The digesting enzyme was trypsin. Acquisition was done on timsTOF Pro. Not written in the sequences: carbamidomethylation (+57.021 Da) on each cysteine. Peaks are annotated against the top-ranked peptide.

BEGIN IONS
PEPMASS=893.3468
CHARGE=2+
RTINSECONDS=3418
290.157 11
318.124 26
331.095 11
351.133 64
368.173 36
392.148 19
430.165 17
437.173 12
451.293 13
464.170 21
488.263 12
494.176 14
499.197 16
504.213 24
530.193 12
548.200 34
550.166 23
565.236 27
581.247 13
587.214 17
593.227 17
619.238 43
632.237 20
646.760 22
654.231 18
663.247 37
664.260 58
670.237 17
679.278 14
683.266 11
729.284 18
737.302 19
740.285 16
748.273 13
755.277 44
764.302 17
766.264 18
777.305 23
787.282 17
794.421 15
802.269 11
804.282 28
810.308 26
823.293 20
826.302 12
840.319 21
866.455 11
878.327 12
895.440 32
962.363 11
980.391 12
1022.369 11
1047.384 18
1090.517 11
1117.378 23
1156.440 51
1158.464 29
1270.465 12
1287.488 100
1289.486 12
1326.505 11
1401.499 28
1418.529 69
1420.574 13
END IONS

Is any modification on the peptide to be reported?
No, none to report.

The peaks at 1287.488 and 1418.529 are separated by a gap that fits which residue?
A gap of 131.041 fits methionine (M), residue mass 131.040.

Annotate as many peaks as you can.
1287.488 b11 | 1418.529 b12 | 664.260 b6 | 1156.440 b10 | 1401.499 b12-NH3 | 777.305 y5 | 392.148 int. EDF | 593.227 b5 | 430.165 b4 | 499.197 y3 | 748.273 b7-NH3 | 1270.465 b11-NH3

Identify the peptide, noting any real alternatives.
AENDYATEDFMMWY (firm, 99%)

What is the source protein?
Ferritin (SAMN05444388_109126, A0A1M5S586), residues 119 to 132.

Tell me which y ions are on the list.
y3 and y5.

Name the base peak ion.
The ion observed at m/z 1287.488 is b11. It represents the first 11 residues (AENDYATEDFM), charge 1+.